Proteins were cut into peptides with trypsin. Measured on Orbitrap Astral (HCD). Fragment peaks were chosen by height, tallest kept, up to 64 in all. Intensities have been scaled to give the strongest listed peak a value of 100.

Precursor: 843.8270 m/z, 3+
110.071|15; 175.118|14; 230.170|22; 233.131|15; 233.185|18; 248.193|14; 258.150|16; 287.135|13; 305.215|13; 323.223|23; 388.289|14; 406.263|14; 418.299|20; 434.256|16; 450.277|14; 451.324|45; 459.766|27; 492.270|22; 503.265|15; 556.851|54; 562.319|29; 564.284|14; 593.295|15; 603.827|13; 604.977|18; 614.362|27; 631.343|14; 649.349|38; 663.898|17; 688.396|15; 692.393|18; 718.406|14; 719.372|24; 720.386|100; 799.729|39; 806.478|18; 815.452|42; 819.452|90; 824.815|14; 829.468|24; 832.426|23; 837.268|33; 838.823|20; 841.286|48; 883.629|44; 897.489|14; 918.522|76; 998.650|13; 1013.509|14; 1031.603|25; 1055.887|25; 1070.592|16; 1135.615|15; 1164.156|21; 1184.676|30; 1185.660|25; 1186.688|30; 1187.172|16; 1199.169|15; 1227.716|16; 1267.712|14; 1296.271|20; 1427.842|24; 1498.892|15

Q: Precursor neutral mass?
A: From (m/z − 1.00728) × 3 we get 2528.459 Da.

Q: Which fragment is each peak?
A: y1 = 451.324, y2 = 883.629, y3 = 998.650, y4++ = 556.851, y5 = 1227.716, y5++ = 614.362, y6++ = 663.898, y7 = 1427.842, y8 = 1498.892, y9++ = 806.478, b1 = 434.256, b2 = 562.319, b3 = 649.349, b4 = 720.386, b5 = 819.452, b6 = 918.522, b7 = 1031.603, b3-H2O = 631.343, b9-H2O = 1185.660, a1 = 406.263, a4 = 692.393, int(QSA) = 287.135, tag ion = 305.215

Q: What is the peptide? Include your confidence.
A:
* (+304.21)-EQSAVVLATVDNDK(+304.21)K(+304.21), probability 99%

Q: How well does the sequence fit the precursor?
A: From the calculated m/z, 843.8283, an error of -1.6 ppm follows.

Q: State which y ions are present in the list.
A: y1, y2, y3, y4, y5, y6, y7, y8 and y9.

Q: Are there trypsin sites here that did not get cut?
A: 1, on the C-terminal side of K14.

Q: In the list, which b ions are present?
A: b1, b2, b3, b4, b5, b6 and b7.